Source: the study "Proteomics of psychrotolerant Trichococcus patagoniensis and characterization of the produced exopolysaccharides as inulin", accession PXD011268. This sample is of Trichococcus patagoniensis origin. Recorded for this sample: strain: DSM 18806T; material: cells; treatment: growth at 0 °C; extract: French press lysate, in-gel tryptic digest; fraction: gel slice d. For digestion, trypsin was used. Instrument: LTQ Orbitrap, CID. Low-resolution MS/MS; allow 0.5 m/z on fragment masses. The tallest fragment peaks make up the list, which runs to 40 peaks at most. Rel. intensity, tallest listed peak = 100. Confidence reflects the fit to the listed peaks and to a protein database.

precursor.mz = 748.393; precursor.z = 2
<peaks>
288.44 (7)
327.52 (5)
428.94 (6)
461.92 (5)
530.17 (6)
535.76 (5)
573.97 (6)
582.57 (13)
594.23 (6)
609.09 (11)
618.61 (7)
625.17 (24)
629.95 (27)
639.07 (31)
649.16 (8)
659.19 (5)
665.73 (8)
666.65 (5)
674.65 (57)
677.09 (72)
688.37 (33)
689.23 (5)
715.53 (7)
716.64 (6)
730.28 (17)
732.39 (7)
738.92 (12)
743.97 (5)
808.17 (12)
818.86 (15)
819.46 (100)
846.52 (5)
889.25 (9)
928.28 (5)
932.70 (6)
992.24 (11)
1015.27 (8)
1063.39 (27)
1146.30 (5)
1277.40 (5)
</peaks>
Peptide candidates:
- SRIM[+15.9949]ALMPFTLAE	firm, 99%
Chemical formula: C66H110N16O19S2 | Calculated mass: 1494.7575 Da | Share of listed intensity explained: 65% | Backbone bonds with an ion: 7 of 12 | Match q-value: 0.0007 | Species: Trichococcus patagoniensis | Measured neutral mass: 1494.771 Da
Interpreted peaks: 582.57 (b(10)++) | 639.07 (b(11)++) | 659.19 (y(6)-H2O) | 665.73 (b(12)-H2O++) | 674.65 (b(12)++) | 677.09 (y(6)) | 688.37 (b(6)) | 689.23 (b(6) isotope) | 738.92 (prec-H2O++) | 808.17 (y(7)) | 819.46 (b(7)) | 992.24 (y(9)) | 1063.39 (b(9)) | 1146.30 (b(10)-H2O) | 1277.40 (b(11))